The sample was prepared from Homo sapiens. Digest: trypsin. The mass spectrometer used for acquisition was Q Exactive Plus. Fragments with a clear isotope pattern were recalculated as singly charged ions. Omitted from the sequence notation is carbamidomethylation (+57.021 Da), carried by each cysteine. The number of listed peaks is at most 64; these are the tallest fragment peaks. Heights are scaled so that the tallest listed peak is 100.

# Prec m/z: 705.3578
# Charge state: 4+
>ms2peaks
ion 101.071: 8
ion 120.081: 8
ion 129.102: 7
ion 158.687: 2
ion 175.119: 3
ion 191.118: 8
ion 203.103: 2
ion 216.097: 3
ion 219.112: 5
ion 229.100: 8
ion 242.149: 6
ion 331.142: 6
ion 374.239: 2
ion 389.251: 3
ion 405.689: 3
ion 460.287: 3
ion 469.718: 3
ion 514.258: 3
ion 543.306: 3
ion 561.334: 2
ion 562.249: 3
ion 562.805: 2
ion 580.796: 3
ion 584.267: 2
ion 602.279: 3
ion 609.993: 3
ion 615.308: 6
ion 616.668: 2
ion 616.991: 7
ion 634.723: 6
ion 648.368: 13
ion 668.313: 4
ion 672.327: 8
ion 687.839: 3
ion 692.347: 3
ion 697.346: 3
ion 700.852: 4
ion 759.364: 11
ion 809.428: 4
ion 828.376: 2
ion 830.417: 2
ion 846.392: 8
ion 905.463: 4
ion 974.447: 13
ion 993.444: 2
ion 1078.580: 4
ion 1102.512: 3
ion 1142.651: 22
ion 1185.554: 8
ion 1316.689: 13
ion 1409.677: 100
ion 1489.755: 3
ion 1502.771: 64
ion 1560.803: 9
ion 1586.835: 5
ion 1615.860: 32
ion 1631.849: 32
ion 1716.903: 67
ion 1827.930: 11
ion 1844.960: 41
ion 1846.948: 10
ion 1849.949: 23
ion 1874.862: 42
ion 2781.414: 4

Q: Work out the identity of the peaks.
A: 175.119 = y1; 389.251 = y3; 460.287 = y4; 561.334 = y5; 648.368 = y6; 580.796 = y11(2+); 1316.689 = y12; 1502.771 = y13; 1615.860 = y14; 1716.903 = y15; 1844.960 = y16; 514.258 = b4; 615.308 = b5; 672.327 = b6; 759.364 = b7; 846.392 = b8; 974.447 = b9; 1102.512 = b10; 602.279 = b11(2+); 1827.930 = y16-17; 828.376 = b8-18; 1185.554 = b11-18; 700.852 = prec-18(4+); 216.097 = internal-SQ; 101.071 = immonium Q

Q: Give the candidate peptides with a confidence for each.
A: EREVTGSSQQTLWRPEGTQSTATLR
Match confidence: secure, 99%

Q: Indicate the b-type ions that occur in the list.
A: b4, b5, b6, b7, b8, b9, b10 and b11.

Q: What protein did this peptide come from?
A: Transmembrane channel-like protein 6 (TMC6, Q7Z403), residues 56 to 80.